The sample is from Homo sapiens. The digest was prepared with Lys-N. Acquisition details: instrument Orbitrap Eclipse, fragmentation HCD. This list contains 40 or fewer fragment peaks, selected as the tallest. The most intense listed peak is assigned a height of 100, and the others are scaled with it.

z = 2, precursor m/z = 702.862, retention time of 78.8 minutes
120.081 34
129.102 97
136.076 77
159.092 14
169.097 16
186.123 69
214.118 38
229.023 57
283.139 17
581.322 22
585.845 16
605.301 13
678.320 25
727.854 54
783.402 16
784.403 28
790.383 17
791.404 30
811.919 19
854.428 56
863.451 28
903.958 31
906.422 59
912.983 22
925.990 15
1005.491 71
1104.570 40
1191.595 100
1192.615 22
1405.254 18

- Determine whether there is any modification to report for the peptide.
  Yep: carbamidomethylation on C9.

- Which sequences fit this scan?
  NVSVVDLTC[Carbamidomethyl]RLE (prob. 99%)

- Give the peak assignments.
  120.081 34 ?
129.102 97 ?
136.076 77 ?
159.092 14 ?
169.097 16 ?
186.123 69 a(2)
214.118 38 b(2)
229.023 57 ?
283.139 17 b(3)-H2O
581.322 22 ?
585.845 16 ?
605.301 13 ?
678.320 25 y(5)
727.854 54 ?
783.402 16 ?
784.403 28 ?
790.383 17 ?
791.404 30 y(6)
811.919 19 ?
854.428 56 ?
863.451 28 ?
903.958 31 ?
906.422 59 y(7)
912.983 22 ?
925.990 15 ?
1005.491 71 y(8)
1104.570 40 y(9)
1191.595 100 y(10)
1192.615 22 ?
1405.254 18 ?

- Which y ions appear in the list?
  y5, y6, y7, y8, y9 and y10.

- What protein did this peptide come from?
  Glyceraldehyde-3-phosphate dehydrogenase (GAPDH, P04406), residues 239 to 250.